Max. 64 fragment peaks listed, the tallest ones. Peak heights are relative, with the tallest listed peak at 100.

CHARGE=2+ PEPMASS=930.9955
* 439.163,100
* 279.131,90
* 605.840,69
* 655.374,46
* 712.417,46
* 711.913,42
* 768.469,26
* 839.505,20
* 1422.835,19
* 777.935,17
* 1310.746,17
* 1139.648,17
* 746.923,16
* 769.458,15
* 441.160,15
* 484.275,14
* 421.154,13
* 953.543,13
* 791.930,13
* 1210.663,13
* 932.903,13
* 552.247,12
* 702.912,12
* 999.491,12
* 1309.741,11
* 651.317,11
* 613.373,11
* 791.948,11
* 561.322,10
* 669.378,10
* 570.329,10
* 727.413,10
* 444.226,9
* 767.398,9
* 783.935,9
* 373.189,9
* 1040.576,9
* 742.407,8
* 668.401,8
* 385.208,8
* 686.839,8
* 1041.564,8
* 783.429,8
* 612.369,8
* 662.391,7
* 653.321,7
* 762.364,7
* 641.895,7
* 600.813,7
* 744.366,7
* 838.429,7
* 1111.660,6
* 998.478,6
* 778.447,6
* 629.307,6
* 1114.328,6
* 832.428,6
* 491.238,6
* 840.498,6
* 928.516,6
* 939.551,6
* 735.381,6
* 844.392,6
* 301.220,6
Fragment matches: 279.131: y2 +PY, 439.163: y3 +C[+57.0215], 552.247: y4 +L, 651.317: y5 +V, 385.208: b4, 484.275: b5 +V, 612.369: b6 +K, 768.469: b8 +GV, 839.505: b9 +A, 953.543: b11 +GG, 1040.576: b12 +S, 1139.648: b13 +V, 570.329: b13++, 1210.663: b14 +A, 605.840: b14++, 1309.741: b15 +V, 655.374: b15++, 1422.835: b16 +L, 711.913: b16++, 791.930: b17++ +C[+57.0215], 421.154: y3-H2O, 561.322: b13-H2O++, 702.912: b16-H2O++, 783.429: b17-NH3++, 373.189: int VLC[+57.0215], 444.226: int AVLC[+57.0215], 712.417: b16++ isotope, 783.935: b17-NH3++ isotope, 1310.746: b15 isotope
Possible sequences: {"SPTVVKGVAGGSVAVLC[+57.0215]PY": "99%"}
Mass error: -2.7 ppm; Matched intensity: 70%; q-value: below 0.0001; Specificity: one end was not made by the enzyme; Residues whose order the peaks leave open: S1-V4, G7-V8, P18-Y19

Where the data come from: Species sampled: Homo sapiens. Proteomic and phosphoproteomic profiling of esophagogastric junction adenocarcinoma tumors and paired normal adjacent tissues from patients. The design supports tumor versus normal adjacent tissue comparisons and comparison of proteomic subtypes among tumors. Recorded for this sample: material: esophagogastric junction tissue. Cleaved with trypsin. Data were collected on autoflex.